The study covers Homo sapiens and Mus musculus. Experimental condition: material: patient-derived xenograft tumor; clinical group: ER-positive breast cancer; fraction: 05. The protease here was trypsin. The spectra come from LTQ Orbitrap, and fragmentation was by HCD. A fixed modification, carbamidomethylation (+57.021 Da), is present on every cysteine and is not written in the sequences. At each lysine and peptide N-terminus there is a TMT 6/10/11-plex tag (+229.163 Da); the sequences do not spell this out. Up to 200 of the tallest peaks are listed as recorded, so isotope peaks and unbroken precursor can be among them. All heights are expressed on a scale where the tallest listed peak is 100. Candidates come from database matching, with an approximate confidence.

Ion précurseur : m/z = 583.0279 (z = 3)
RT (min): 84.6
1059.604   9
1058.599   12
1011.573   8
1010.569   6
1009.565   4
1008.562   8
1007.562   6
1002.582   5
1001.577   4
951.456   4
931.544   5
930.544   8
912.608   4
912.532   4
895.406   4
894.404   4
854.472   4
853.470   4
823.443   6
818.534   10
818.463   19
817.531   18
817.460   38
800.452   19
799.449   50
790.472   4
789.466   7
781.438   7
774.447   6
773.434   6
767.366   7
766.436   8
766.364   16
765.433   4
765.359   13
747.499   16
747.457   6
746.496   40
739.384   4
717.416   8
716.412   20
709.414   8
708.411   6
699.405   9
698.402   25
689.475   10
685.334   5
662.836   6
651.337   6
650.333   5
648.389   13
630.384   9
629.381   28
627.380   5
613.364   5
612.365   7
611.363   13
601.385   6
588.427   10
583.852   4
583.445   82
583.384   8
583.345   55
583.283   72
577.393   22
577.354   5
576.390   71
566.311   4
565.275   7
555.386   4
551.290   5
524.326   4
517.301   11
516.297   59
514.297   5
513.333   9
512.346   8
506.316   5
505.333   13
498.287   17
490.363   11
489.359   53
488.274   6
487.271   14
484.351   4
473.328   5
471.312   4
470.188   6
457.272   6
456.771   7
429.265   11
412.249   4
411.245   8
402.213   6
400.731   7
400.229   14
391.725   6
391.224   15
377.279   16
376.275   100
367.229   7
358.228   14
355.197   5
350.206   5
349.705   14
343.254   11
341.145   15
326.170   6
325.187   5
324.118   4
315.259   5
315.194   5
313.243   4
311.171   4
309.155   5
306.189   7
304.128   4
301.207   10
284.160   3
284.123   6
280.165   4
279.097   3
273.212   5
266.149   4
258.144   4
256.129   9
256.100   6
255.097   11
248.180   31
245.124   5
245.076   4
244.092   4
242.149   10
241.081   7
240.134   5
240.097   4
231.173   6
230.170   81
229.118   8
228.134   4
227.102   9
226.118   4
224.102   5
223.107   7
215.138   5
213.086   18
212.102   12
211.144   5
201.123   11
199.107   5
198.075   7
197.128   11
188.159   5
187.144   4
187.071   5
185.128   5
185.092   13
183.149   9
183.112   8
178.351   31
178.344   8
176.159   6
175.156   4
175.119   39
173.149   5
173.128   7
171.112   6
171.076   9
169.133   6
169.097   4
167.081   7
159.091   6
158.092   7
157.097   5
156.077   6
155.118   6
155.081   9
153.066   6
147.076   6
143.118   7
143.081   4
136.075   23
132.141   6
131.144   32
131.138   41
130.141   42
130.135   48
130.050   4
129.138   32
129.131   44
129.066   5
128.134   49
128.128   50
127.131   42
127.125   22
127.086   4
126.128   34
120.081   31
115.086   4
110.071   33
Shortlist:
- AGASISTLAGLSLK, probability 0.99
PTMs: only the fixed ones
Formula: C72[13C]8H141N17[15N]2O23
Monoisotopic mass: 1746.0657 Da
Precursor mass error: -2.2 ppm
Backbone bonds with an ion: 13 of 13
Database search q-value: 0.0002
Protein match: Dynactin subunit 4 (DCTN4, Q9UJW0)
Location: 193-206
Precursor neutral mass: 1746.062 Da
Peaks accounted for:
m/z 376.275: y1
m/z 230.170: whole tag
m/z 576.390: y3
m/z 516.297: b4
m/z 489.359: y2
m/z 799.449: b7-18
m/z 128.128: reporter ion
m/z 128.134: reporter ion
m/z 130.135: reporter ion
m/z 129.131: reporter ion
m/z 127.131: reporter ion
m/z 130.141: reporter ion
m/z 131.138: reporter ion
m/z 746.496: y5
m/z 817.460: b7
m/z 126.128: reporter ion
m/z 131.144: reporter ion
m/z 129.138: reporter ion
m/z 629.381: b5
m/z 698.402: b6-18
m/z 577.393: y3 iso1
m/z 127.125: reporter ion
m/z 716.412: b6
m/z 800.452: b7-18 iso1
m/z 818.463: b7 iso1
m/z 817.531: y6
m/z 498.287: b4-18
m/z 377.279: y1 iso1
m/z 747.499: y5 iso1
m/z 358.228: b2
m/z 1058.599: b10
m/z 197.128: int. TL-18
m/z 429.265: b3
m/z 490.363: y2 iso1
m/z 517.301: b4 iso1
m/z 201.123: int. SI
m/z 689.475: y4
m/z 242.149: int. LAG
m/z 818.534: y6 iso1
m/z 301.207: b1
m/z 699.405: b6-18 iso1
m/z 630.384: b5 iso1
m/z 1059.604: b10 iso1
m/z 183.112: int. SI-18
m/z 930.544: b8
m/z 717.416: b6 iso1
m/z 789.466: a7
m/z 143.118: int. GL-28
m/z 173.128: int. SI-28
m/z 231.173: whole tag iso1
m/z 132.141: reporter ion iso1
m/z 601.385: a5
m/z 171.112: int. GL
m/z 215.138: int. TL
m/z 577.354: prec-17(3+)
m/z 273.212: a1
m/z 185.128: int. LA
m/z 129.066: int. GA
m/z 240.134: int. GLS-18
m/z 931.544: b8 iso1
m/z 187.144: int. TL-28
m/z 258.144: int. GLS
m/z 912.532: b8-18
m/z 912.608: y7-18
m/z 1001.577: b9
m/z 790.472: a7 iso1